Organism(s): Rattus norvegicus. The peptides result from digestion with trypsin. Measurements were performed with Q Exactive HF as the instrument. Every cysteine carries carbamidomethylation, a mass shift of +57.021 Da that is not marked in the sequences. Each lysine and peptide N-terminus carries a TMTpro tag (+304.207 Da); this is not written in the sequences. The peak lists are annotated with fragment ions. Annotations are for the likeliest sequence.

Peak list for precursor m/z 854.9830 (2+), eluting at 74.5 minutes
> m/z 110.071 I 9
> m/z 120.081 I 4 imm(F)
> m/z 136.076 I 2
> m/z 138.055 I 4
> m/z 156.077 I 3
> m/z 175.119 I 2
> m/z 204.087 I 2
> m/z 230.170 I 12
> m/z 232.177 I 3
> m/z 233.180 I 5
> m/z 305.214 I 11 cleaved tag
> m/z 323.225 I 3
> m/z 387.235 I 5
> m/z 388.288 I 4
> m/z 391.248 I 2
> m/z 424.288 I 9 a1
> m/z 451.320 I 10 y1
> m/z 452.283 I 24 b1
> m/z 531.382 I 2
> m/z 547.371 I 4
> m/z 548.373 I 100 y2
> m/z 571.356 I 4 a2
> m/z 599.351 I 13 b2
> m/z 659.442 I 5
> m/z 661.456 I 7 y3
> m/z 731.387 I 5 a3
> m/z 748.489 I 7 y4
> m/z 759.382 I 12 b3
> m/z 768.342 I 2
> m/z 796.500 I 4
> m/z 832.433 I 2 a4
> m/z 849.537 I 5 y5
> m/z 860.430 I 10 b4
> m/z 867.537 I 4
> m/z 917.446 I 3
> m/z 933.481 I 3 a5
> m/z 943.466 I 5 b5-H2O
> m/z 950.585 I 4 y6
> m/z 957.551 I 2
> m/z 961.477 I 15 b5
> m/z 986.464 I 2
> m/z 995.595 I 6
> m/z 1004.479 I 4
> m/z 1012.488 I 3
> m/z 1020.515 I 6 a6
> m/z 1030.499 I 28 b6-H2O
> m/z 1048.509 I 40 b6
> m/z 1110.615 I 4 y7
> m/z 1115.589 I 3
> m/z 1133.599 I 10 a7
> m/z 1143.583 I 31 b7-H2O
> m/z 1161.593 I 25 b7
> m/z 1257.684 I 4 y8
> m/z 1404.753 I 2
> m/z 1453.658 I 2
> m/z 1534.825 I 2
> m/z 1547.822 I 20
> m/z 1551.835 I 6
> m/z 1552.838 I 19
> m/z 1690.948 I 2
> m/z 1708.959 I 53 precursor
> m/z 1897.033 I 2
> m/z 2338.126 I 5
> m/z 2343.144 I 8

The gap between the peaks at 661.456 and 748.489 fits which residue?
The gap equals 87.033 and corresponds to serine (S), which has a residue mass of 87.032.

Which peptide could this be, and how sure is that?
FFCTTSIPK (very high)

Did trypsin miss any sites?
Zero.

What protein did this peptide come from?
C2 calcium-dependent domain containing 5 (C2cd5, A0ABK0LND7), residues 146 to 154.